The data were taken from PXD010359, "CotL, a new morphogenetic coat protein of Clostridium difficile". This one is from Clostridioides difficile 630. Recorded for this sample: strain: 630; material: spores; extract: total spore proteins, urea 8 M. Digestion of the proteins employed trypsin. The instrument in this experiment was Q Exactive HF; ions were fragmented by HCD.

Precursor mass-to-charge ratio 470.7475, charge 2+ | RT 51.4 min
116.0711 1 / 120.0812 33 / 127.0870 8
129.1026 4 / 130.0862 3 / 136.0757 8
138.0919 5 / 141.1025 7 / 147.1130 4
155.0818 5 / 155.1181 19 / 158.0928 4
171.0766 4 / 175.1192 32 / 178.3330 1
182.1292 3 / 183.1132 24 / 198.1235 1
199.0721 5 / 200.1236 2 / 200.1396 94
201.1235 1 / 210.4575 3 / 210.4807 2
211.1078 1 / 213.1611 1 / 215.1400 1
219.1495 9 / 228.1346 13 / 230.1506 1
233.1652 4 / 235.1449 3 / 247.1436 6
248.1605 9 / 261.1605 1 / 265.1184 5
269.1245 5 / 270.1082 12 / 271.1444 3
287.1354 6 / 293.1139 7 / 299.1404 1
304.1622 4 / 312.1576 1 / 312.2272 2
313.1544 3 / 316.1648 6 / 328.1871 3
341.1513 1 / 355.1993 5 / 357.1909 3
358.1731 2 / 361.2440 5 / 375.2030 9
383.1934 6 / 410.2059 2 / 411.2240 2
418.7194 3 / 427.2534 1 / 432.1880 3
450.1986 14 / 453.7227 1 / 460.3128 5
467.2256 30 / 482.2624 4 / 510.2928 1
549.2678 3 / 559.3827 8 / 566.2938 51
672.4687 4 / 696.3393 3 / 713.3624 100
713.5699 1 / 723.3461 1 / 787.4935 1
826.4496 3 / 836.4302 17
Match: NLFVYER, probability 99%
Chemical formula: C44H65N11O12
Monoisotopic mass: 939.4814 Da
Precursor error: -1.0 ppm
Intensity explained: 66%
Bond coverage: 6 of 6
Order not shown by the fragments: none
Peak labels: 175.12: y1; 304.16: y2; 467.23: y3; 566.29: y4; 713.36: y5; 826.45: y6; 228.13: b2; 375.20: b3; 158.09: y1-NH3; 287.14: y2-NH3; 450.20: y3-NH3; 549.27: y4-NH3; 696.34: y5-NH3; 211.11: b2-NH3; 358.17: b3-NH3; 200.14: a2; 219.15: internal-FV-CO; 233.17: internal-LF-CO; 247.14: internal-FV; 261.16: internal-LF; 265.12: internal-YE-CO; 293.11: internal-YE; 410.21: internal-FVY; 120.08: immonium F; 136.08: immonium Y